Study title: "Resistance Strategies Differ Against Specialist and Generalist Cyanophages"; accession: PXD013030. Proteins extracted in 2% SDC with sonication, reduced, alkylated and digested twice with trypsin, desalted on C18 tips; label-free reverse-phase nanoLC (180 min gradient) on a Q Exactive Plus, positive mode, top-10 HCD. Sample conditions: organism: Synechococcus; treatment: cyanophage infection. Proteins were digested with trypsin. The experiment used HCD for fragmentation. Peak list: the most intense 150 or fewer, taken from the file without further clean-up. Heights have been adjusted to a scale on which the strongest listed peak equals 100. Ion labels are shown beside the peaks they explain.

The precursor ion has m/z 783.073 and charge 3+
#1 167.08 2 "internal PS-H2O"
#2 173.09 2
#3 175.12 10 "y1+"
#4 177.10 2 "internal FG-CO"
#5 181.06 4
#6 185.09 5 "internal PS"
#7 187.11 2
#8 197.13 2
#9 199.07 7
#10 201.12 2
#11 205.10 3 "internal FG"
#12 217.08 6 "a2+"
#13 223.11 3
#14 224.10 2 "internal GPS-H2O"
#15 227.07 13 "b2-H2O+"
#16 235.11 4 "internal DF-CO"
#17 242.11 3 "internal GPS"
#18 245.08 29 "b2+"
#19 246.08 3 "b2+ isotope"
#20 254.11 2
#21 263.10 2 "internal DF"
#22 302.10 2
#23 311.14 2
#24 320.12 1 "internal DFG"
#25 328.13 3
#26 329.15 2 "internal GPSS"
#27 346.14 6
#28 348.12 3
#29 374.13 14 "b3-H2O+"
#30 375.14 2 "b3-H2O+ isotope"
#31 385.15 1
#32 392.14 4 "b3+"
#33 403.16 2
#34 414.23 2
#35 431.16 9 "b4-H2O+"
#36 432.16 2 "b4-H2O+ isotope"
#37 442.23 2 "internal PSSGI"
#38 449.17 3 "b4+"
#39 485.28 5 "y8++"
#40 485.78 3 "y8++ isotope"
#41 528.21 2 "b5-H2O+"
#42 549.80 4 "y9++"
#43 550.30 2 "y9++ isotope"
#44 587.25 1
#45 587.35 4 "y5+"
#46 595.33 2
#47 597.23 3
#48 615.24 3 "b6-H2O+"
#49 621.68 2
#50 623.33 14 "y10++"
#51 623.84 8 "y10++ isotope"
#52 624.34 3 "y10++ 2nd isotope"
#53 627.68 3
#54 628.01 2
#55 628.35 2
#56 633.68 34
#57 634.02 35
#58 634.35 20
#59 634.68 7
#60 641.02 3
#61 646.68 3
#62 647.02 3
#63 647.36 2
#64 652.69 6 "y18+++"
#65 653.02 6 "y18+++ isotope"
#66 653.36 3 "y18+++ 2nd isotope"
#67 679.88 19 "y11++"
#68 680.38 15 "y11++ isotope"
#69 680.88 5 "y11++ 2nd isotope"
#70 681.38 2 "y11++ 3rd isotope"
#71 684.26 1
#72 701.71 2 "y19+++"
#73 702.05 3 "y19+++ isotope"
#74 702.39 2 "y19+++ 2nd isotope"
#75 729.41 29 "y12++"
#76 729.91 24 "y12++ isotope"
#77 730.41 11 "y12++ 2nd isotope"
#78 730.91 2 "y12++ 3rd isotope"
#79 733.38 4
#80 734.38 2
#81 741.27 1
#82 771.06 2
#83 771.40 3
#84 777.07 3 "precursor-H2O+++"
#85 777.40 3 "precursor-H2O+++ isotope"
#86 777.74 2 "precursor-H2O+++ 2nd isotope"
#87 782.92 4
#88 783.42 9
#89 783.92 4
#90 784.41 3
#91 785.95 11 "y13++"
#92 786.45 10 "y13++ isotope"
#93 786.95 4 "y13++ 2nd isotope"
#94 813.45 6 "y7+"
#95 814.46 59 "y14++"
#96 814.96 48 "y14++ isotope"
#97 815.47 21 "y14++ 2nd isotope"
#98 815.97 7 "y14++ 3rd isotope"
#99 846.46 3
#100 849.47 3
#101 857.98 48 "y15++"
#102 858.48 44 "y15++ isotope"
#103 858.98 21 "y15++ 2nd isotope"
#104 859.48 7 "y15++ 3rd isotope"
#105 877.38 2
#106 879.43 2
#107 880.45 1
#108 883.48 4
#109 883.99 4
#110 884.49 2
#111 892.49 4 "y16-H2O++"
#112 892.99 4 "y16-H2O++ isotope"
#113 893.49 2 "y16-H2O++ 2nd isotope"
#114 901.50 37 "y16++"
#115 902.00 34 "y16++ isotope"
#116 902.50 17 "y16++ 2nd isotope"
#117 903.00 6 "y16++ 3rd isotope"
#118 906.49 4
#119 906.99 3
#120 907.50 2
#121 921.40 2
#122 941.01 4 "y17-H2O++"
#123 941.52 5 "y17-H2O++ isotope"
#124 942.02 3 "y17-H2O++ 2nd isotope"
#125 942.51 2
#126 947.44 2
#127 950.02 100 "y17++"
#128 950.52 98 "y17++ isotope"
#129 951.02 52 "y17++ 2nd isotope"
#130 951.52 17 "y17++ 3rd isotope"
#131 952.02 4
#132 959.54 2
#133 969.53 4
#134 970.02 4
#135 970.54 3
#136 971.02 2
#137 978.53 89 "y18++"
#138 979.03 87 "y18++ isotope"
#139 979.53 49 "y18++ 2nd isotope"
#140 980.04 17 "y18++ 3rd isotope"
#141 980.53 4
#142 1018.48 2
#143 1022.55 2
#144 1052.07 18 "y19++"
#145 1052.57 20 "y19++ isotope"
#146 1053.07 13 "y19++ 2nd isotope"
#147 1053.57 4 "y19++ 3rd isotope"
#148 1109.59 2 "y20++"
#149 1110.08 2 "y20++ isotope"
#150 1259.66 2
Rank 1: EDFGPSSGIVLFERPEALVER
Conf.: very high
PTMs: none | Calculated monoisotopic mass: 2346.1856 Da | Intensity explained: 83% | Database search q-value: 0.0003 | Order not shown by the fragments: P15-E16, A17-E20